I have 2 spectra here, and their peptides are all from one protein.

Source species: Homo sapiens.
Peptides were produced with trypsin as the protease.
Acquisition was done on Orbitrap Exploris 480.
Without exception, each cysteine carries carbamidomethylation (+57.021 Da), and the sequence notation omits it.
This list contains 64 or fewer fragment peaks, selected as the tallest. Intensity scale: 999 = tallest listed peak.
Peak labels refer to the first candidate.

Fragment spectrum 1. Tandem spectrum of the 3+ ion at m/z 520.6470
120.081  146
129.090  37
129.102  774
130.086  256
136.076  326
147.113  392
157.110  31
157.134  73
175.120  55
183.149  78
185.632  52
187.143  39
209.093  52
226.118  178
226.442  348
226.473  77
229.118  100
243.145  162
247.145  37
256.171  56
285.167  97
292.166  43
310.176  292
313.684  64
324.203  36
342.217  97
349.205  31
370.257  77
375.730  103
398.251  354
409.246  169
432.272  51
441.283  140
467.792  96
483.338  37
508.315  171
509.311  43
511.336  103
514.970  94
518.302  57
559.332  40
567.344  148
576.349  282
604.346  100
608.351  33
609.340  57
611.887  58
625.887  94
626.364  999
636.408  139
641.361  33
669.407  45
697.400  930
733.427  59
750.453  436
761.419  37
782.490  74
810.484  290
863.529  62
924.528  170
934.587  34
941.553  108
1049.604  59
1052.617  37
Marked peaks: 129.102 y1-H2O, 130.086 y1-NH3, 136.076 imm Y, 147.113 y1, 229.118 internal-ID, 243.145 internal-NK, 256.171 b4++, 285.167 b2, 292.166 y2-H2O, 310.176 y2, 313.684 b5++, 342.217 internal-NKV, 349.205 b6++, 370.257 a3, 375.730 y6++, 398.251 b3, 409.246 y3, 432.272 y7++, 441.283 internal-NKVV, 467.792 y8++, 483.338 a4, 508.315 y4, 511.336 b4, 514.970 precursor-NH3+++, 518.302 b9-NH3++, 567.344 b10-H2O++, 576.349 b10++, 608.351 b5-H2O, 609.340 b5-NH3, 625.887 b11++, 626.364 b5, 636.408 y5, 669.407 a6, 697.400 b6, 733.427 y6-NH3, 750.453 y6, 782.490 a7, 810.484 b7, 863.529 y7, 924.528 b8, 1049.604 y9, 1052.617 b9
Best candidate: RQIIDAINKVVYK
Match probability: 99%
Alternatives: none close

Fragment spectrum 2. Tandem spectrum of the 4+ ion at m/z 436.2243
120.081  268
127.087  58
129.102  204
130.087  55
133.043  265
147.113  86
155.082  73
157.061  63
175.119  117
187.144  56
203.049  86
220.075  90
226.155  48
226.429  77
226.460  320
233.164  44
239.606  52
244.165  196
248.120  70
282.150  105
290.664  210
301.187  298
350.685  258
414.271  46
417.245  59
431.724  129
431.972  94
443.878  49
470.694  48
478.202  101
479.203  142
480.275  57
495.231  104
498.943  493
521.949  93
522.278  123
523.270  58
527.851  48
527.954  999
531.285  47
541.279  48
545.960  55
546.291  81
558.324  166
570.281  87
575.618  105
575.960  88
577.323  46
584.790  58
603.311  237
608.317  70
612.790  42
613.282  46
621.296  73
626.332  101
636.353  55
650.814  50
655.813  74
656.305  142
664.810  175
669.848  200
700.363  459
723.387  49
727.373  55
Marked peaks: 127.087 internal-GP-CO, 129.102 y1-H2O, 130.087 y1-NH3, 133.043 a1, 147.113 y1, 155.082 internal-GP, 220.075 a2, 226.155 y2-H2O, 244.165 y2, 301.187 y3, 414.271 y4, 431.724 precursor-H2O++++, 431.972 precursor-NH3++++, 479.203 b9-NH3++, 498.943 y15+++, 527.954 y16+++, 558.324 y6, 577.323 y12++, 621.296 b12++, 664.810 b13++
Best candidate: CSGQRGDRGPIGSIGPK
Match probability: 99%
Alternatives: none close
Probably mixed in: KDHNIPGELER (3+, m/z 436.56): 175.119 y1, 417.245 y3, 495.231 b4, 546.291 y4, 603.311 y5, 608.317 b5, 700.363 y6

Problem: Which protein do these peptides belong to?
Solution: Collagen alpha-3(VI) chain (COL6A3, P12111).